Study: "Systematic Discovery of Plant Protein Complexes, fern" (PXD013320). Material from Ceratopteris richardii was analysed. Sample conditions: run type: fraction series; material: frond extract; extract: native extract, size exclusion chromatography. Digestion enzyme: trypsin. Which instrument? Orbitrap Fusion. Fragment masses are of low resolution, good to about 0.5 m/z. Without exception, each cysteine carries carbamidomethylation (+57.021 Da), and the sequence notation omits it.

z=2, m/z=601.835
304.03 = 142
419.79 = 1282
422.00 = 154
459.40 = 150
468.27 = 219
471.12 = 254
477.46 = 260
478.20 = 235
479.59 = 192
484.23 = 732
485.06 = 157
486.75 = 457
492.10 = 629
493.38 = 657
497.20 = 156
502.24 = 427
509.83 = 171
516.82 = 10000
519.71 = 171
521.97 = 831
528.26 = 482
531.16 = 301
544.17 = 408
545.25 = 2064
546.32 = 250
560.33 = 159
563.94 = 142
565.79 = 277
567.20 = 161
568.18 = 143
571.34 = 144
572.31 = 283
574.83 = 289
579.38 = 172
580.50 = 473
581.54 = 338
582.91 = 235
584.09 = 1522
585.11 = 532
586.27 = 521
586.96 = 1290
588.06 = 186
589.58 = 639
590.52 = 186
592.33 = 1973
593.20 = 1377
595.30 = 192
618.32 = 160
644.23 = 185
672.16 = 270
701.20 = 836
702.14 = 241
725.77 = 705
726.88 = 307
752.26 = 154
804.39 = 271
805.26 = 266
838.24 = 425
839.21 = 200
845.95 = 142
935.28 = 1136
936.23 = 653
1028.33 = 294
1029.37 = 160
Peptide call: LGPPHGIQVER - 99%
Chemical formula: C53H87N17O15; Theoretical neutral mass: 1201.6568 Da; Cleavages seen: 7 of 10; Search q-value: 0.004; Peptide ends: one end was not made by the enzyme; Order not fixed by the main ion series: G6-I7, Q8-E10
Fragment assignments:
304.03 = 142 = n/a
419.79 = 1282 = y7++
422.00 = 154 = n/a
459.40 = 150 = n/a
468.27 = 219 = y8++
471.12 = 254 = n/a
477.46 = 260 = n/a
478.20 = 235 = n/a
479.59 = 192 = n/a
484.23 = 732 = b5-H2O
485.06 = 157 = b5-H2O 13C
486.75 = 457 = n/a
492.10 = 629 = n/a
493.38 = 657 = n/a
497.20 = 156 = n/a
502.24 = 427 = b5
509.83 = 171 = n/a
516.82 = 10000 = y9++
519.71 = 171 = n/a
521.97 = 831 = n/a
528.26 = 482 = n/a
531.16 = 301 = y4
544.17 = 408 = n/a
545.25 = 2064 = y10++
546.32 = 250 = n/a
560.33 = 159 = n/a
563.94 = 142 = n/a
565.79 = 277 = n/a
567.20 = 161 = n/a
568.18 = 143 = n/a
571.34 = 144 = n/a
572.31 = 283 = n/a
574.83 = 289 = n/a
579.38 = 172 = n/a
580.50 = 473 = n/a
581.54 = 338 = n/a
582.91 = 235 = n/a
584.09 = 1522 = n/a
585.11 = 532 = n/a
586.27 = 521 = n/a
586.96 = 1290 = n/a
588.06 = 186 = n/a
589.58 = 639 = n/a
590.52 = 186 = n/a
592.33 = 1973 = n/a
593.20 = 1377 = n/a
595.30 = 192 = n/a
618.32 = 160 = n/a
644.23 = 185 = n/a
672.16 = 270 = b7
701.20 = 836 = y6
702.14 = 241 = y6 13C
725.77 = 705 = n/a
726.88 = 307 = n/a
752.26 = 154 = n/a
804.39 = 271 = n/a
805.26 = 266 = n/a
838.24 = 425 = y7
839.21 = 200 = y7 13C
845.95 = 142 = n/a
935.28 = 1136 = y8
936.23 = 653 = y8 13C
1028.33 = 294 = b10
1029.37 = 160 = b10 13C